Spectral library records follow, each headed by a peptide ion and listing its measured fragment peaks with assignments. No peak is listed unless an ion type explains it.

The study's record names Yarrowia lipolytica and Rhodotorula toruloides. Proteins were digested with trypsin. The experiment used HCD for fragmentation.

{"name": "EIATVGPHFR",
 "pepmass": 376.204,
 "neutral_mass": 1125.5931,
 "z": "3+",
 "peakList": {"110.070": [50, "H immonium"], "120.080": [28, "F immonium"], "127.086": [48, "internal GP-CO"], "145.096": [106, "internal AT-CO"], "155.081": [61, "internal GP"], "173.091": [116, "internal AT"], "173.127": [279, "internal TV-CO"], "175.118": [93, "y1"], "183.112": [31, "internal TV-H2O"], "201.122": [66, "internal TV"], "215.138": [331, "a2"], "225.122": [47, "b2-H2O"], "230.126": [150, "y3++"], "254.149": [69, "internal VGP"], "278.652": [276, "y4++"], "292.139": [32, "internal GPH"], "307.163": [610, "y5++"], "322.187": [130, "y2"], "356.697": [344, "y6++"], "398.216": [54, "y7-H2O++"], "407.221": [183, "y7++"], "433.735": [122, "y8-H2O++"], "442.740": [154, "y8++"], "459.246": [175, "y3"], "556.298": [275, "y4"], "596.292": [50, "y5-NH3"], "613.320": [999, "y5"], "712.388": [304, "y6"], "813.437": [46, "y7"]}}
P(correct): 99%

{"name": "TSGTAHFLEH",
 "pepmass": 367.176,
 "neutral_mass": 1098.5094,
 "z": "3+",
 "peakList": {"110.071": [766, "H immonium"], "117.066": [32, "internal SG-CO"], "120.080": [77, "F immonium"], "131.081": [30, "internal GT-CO"], "141.066": [39, "internal GT-H2O"], "145.060": [56, "internal SG"], "156.076": [999, "y1"], "159.076": [27, "internal GT"], "161.092": [278, "a2"], "181.108": [40, "internal AH-CO"], "189.087": [88, "b2"], "209.103": [123, "internal AH"], "228.098": [102, "b3-H2O"], "233.165": [34, "internal FL-CO"], "246.108": [66, "b3"], "261.160": [31, "internal FL"], "267.109": [197, "y2-H2O"], "310.150": [41, "internal TAH"], "341.669": [375, "y5++"], "356.170": [72, "internal AHF"], "377.187": [160, "y6++"], "398.206": [162, "y3"], "418.705": [50, "y7-H2O++"], "427.711": [90, "y7++"], "447.216": [88, "y8-H2O++"], "456.222": [204, "y8++"], "469.255": [29, "internal AHFL"], "490.732": [71, "y9-H2O++"], "499.737": [182, "y9++"], "527.260": [165, "y4-H2O"], "545.271": [314, "y4"], "682.328": [197, "y5"], "753.364": [85, "y6"]}}
P(correct): 99%

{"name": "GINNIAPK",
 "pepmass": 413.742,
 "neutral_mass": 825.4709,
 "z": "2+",
 "peakList": {"129.102": [76, "y1-H2O"], "130.086": [24, "y1-NH3"], "143.117": [999, "a2"], "147.112": [94, "y1"], "169.097": [13, "internal AP"], "171.112": [125, "b2"], "200.140": [23, "internal IN-CO"], "226.154": [49, "y2-H2O"], "228.134": [20, "internal IN"], "229.093": [163, "internal NN"], "244.165": [437, "y2"], "285.155": [21, "b3"], "299.172": [15, "internal NIA"], "315.203": [207, "y3"], "342.177": [156, "internal INN"], "385.233": [16, "y7++"], "404.733": [16, "p-H2O++"], "428.287": [52, "y4"], "542.329": [87, "y5"], "639.347": [65, "y6-NH3"], "656.373": [631, "y6"]}}
P(correct): 99%

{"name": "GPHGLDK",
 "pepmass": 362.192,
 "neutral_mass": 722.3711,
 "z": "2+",
 "peakList": {"110.071": [911, "H immonium"], "127.086": [720, "a2"], "129.101": [794, "y1-H2O"], "130.085": [795, "y1-NH3"], "143.117": [90, "internal GL-CO"], "147.112": [787, "y1"], "155.081": [232, "b2"], "171.112": [48, "internal GL"], "195.087": [318, "internal HG"], "235.118": [128, "internal PH"], "244.129": [79, "y2-H2O"], "245.113": [57, "y2-NH3"], "262.139": [373, "y2"], "274.129": [649, "b3-H2O"], "276.153": [70, "y5-H2O++"], "285.155": [999, "y5++"], "292.140": [359, "b3"], "308.171": [304, "internal HGL"], "324.675": [120, "y6-H2O++"], "333.682": [267, "y6++"], "349.162": [140, "b4"], "353.187": [86, "p-H2O++"], "375.224": [96, "y3"], "423.198": [671, "internal HGLD"], "432.244": [932, "y4"], "434.251": [99, "a5"], "462.246": [182, "b5"], "520.252": [53, "internal PHGLD"], "551.292": [148, "y5-H2O"], "569.304": [740, "y5"], "577.272": [288, "b6"]}}
P(correct): 99%

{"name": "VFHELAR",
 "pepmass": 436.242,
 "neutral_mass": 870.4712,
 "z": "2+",
 "peakList": {"110.071": [209, "H immonium"], "112.086": [14, "R-NH3 immonium"], "120.080": [174, "F immonium"], "158.092": [25, "y1-NH3"], "175.118": [160, "y1"], "219.148": [218, "a2"], "229.128": [27, "y2-NH3"], "239.114": [17, "internal HE-CO"], "246.156": [27, "y2"], "247.143": [35, "b2"], "249.096": [19, "internal HE-H2O"], "257.139": [22, "internal FH-CO"], "267.108": [56, "internal HE"], "285.134": [67, "internal FH"], "313.174": [999, "y5++"], "359.240": [128, "y3"], "366.190": [22, "b3-H2O"], "384.203": [78, "b3"], "386.708": [310, "y6++"], "470.268": [23, "y4-H2O"], "488.283": [363, "y4"], "513.243": [19, "b4"], "608.314": [28, "b5-H2O"], "625.341": [490, "y5"], "772.411": [98, "y6"]}}
P(correct): 99%